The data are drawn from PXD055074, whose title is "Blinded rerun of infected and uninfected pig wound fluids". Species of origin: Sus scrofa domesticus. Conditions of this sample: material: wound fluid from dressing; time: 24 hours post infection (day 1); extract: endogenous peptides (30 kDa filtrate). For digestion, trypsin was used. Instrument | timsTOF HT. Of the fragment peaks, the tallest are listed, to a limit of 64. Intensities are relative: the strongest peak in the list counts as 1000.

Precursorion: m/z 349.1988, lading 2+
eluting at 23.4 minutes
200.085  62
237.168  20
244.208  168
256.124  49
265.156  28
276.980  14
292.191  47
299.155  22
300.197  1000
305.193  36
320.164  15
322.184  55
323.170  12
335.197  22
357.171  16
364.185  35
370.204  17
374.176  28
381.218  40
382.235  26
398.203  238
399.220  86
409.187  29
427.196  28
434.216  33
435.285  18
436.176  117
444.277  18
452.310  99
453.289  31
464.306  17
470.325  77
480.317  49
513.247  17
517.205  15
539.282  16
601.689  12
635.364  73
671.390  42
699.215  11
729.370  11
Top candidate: no peptide assigned
Neutral mass: 696.383 Da